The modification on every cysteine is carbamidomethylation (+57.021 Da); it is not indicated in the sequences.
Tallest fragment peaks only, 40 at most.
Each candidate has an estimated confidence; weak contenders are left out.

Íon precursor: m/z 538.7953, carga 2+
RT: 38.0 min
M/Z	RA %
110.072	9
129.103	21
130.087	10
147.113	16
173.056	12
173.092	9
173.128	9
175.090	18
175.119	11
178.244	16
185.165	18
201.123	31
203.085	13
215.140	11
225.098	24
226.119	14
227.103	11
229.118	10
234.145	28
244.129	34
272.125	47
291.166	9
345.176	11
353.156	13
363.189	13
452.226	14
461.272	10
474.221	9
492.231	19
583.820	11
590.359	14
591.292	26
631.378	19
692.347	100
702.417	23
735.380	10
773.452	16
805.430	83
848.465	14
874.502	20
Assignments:
* 147.11 = y1
* 291.17 = y3
* 461.27 = y5
* 631.38 = y7
* 702.42 = y8
* 773.45 = y9
* 874.50 = y10
* 203.09 = b2
* 129.10 = y1-H2O
* 130.09 = y1-NH3
* 175.09 = a2
Assignment: MATAAGLGLSGK
How sure: 99%
Formula: C45H81N13O15S | Monoisotopic mass: 1075.5696 Da | Precursor error: +6.0 ppm | Intensity explained: 22% | Backbone bonds with an ion: 7 of 11 | Residues whose order the peaks leave open: M1-A2, G6-L7, G8-L9, S10-G11

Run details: This one is from Moorella thermoacetica ATCC 39073. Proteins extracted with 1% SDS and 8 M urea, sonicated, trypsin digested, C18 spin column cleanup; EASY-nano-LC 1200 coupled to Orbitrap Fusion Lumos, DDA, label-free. Recorded for this sample: strain: ATCC 39073. Cleaved with trypsin. Setup: Orbitrap Fusion Lumos, HCD.